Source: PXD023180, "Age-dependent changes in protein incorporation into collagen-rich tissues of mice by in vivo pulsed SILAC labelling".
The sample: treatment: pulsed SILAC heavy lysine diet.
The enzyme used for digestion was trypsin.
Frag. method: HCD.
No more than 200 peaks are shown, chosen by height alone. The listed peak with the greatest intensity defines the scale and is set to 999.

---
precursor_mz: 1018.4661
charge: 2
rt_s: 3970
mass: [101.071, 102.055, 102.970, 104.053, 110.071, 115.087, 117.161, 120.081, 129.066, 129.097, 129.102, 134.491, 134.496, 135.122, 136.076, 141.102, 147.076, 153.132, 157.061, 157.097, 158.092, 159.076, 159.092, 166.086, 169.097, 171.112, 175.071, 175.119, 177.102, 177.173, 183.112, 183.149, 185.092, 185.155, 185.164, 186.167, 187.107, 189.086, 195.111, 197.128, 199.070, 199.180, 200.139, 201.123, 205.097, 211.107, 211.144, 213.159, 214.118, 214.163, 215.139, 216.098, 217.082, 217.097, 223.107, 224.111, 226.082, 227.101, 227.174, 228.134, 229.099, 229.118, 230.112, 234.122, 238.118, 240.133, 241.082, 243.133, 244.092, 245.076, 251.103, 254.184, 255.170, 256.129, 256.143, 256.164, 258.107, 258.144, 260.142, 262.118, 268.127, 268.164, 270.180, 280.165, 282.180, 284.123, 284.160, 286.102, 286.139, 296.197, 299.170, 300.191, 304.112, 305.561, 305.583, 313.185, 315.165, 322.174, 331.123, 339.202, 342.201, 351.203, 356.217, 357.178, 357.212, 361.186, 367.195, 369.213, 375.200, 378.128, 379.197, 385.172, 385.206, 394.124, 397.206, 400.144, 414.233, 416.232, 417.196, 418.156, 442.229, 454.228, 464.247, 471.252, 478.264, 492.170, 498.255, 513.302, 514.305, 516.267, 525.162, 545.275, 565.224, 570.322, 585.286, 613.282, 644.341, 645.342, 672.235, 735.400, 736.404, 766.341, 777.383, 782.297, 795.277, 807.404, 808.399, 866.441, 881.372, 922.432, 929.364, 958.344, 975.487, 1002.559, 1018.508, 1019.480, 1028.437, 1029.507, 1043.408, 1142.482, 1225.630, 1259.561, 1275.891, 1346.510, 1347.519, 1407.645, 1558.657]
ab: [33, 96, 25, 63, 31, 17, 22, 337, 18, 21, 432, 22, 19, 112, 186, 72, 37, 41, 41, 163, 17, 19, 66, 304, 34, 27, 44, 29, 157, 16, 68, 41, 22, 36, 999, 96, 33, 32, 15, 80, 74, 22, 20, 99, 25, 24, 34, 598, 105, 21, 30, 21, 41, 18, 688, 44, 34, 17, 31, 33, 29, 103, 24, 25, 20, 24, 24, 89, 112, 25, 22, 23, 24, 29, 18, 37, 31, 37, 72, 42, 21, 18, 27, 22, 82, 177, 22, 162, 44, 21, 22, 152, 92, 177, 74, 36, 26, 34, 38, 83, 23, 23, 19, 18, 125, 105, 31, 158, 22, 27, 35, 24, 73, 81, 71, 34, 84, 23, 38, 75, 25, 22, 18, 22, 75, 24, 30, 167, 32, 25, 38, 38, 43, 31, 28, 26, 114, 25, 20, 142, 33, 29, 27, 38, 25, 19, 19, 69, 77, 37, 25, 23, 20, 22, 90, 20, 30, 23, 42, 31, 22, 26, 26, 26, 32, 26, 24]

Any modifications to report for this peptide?
Modifications to report: none.

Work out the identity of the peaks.
166.086 is y1; 223.107 is y2; 322.174 is y3; 379.197 is y4; 478.264 is y5; 735.400 is y7; 866.441 is y8; 1029.507 is y9; 1259.561 is y11; 213.159 is b2; 300.191 is b3; 516.267 is b5; 777.383 is b7; 1558.657 is b13; 205.097 is y2-18; 361.186 is y4-18; 282.180 is b3-18; 369.213 is b4-18; 498.255 is b5-18; 613.282 is b6-17; 185.164 is a2; 129.102 is internal-VG-28; 147.076 is internal-SS-28; 157.061 is internal-SS-18; 157.097 is internal-VG; 169.097 is internal-VS-18; 175.071 is internal-SS; 187.107 is internal-VS; 189.086 is internal-SE-28; 199.070 is internal-SE-18; 201.123 is internal-EV-28; 211.107 is internal-EV-18; 214.118 is internal-GVG; 216.098 is internal-EN-28; 217.082 is internal-SE; 226.082 is internal-EN-18; 229.118 is internal-EV; 234.122 is internal-NF-28; 240.133 is internal-KE-18; 244.092 is internal-EN; 256.164 is internal-VGV; 258.144 is internal-KE; 260.142 is internal-MK; 262.118 is internal-NF; 268.127 is internal-EVG-18; 286.102 is internal-SSE-18; 286.139 is internal-EVG; 304.112 is internal-SSE; 313.185 is internal-VGVG; 331.123 is internal-SEN; 339.202 is internal-KEV-18; 357.212 is internal-KEV; 378.128 is internal-FDD; 385.206 is internal-EVGV; 394.124 is internal-DDY; 414.233 is internal-KEVG; 418.156 is internal-SSEN; 492.170 is internal-NFDD; 525.162 is internal-DDYM; 102.055 is imm(E); 104.053 is imm(M); 120.081 is imm(F); 136.076 is imm(Y); 186.167 is a2 iso1; 214.163 is b2 iso1; 224.111 is y2 iso1; 736.404 is y7 iso1

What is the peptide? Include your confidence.
1. LVSSENFDDYMKEVGVGF - almost certain, 99%

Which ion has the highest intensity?
m/z 185.164 = a2; the first 2 residues (LV), charge 1+, minus CO.